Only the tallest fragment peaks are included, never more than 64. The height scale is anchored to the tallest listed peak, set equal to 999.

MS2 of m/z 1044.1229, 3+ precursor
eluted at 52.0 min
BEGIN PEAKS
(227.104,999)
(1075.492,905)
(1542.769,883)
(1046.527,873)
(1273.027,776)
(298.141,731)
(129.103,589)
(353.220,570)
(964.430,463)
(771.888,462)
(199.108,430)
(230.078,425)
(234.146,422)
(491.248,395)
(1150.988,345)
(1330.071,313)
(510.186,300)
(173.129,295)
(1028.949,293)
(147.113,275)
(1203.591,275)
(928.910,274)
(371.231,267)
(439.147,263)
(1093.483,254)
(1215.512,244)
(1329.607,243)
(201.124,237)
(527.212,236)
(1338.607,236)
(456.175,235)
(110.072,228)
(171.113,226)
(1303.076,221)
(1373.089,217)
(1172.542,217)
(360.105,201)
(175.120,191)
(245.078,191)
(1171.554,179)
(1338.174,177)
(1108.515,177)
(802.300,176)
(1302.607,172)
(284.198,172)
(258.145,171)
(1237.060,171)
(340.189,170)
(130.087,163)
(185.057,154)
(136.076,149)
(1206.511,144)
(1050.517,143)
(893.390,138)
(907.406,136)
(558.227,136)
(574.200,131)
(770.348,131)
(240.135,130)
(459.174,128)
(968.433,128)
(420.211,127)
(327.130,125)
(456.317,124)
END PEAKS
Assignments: 110.072 immonium H | 129.103 y1-H2O | 130.087 y1-NH3 | 147.113 y1 | 230.078 b2 | 298.141 internal PEA | 327.130 b3 | 340.189 internal PEI | 353.220 internal EIK-H2O | 360.105 internal DDE | 371.231 internal EIK | 439.147 b4-NH3 | 456.175 b4 | 459.174 internal EDVD | 510.186 b5-NH3 | 527.212 b5 | 558.227 internal PEAME | 770.348 y6 | 771.888 y13^2 | 907.406 y7 | 1075.492 y9 | 1172.542 y20^2 | 1203.591 y10 | 1237.060 y21^2 | 1542.769 y13
Peptide call: DNPEAMEEDVDDEVPEIKPAHFEESMK 0.99
Theoretical neutral mass: 3129.3431 Da; Precursor mass error: +1.2 ppm; Explained intensity: 43%; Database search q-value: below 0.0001; Observed mass: 3129.347 Da; Order not fixed by the main ion series: D1-N2, E8-V14, P15-I17, P19-A20, F22-M26

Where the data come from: Protein cleavage by trypsin. Ions fragmented via HCD.